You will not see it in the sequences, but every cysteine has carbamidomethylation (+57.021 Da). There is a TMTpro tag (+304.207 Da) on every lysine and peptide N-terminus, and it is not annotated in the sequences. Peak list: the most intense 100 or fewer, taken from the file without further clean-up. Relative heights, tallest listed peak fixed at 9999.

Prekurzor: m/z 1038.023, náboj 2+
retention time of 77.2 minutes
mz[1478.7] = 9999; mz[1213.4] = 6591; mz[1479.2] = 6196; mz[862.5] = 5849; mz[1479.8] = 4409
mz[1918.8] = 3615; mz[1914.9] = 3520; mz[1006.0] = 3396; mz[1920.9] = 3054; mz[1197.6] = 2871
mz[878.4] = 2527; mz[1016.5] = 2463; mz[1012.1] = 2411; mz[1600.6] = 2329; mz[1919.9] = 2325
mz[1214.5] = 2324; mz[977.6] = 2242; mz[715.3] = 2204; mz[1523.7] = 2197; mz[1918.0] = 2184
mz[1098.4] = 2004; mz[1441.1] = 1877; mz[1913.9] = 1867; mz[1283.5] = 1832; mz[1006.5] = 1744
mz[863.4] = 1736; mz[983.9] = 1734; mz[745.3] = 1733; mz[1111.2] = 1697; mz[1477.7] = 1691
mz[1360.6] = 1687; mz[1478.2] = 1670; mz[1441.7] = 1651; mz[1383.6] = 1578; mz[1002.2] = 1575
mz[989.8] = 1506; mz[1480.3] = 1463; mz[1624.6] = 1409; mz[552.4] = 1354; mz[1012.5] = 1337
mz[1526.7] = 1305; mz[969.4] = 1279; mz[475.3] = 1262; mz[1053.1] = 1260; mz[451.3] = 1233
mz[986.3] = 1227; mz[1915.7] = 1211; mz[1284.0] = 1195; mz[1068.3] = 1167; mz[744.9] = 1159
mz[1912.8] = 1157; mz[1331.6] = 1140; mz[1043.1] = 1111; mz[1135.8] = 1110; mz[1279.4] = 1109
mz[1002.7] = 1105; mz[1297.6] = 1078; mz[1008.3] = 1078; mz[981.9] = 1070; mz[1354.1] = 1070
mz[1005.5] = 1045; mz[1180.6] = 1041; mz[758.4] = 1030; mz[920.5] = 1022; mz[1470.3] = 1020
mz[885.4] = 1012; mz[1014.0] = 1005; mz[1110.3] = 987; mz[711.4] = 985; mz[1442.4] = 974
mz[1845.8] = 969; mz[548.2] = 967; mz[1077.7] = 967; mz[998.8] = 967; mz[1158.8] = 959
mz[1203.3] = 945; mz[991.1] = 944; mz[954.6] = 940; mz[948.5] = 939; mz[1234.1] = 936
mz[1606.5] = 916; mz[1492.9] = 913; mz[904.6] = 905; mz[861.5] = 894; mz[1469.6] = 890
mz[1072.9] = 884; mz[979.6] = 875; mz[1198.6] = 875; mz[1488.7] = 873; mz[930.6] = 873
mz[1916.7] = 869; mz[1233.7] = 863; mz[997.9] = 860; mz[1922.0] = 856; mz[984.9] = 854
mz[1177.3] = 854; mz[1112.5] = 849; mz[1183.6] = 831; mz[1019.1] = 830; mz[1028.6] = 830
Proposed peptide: GIGCGEGYDFYTK
Est. probability: 0.99
Calculated monoisotopic mass: 2074.0327 Da
Intensity explained: 26%
Specificity: one end was not made by the enzyme
Residues the ladder does not order: G1-I2, G3-C4, G5-E6, G7-Y8
Fragment ions: y1 451.3 | b2 475.3 | y2 552.4 | y3 715.3 | y4 862.5 | y4 M+1 863.4 | b6 878.4 | y5 977.6 | b8 1098.4 | y7-NH3 1180.6 | y7 1197.6 | y7 M+1 1198.6 | b9 1213.4 | b9 M+1 1214.5 | b10 1360.6 | y9 1383.6 | b11 1523.7 | y11 1600.6 | b12 1624.6

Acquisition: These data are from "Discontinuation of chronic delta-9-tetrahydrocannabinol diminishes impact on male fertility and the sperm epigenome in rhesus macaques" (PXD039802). The sample was taken from Macaca mulatta. Sample conditions: run type: fraction series; material: seminal fluid; mixed conditions: pre-THC, moderate THC, heavy THC and post-discontinuation samples plus pooled reference. The proteins had been digested by trypsin. Tandem mass spectra were obtained on Orbitrap Fusion. The fragment scans are low resolution (about ±0.5 m/z).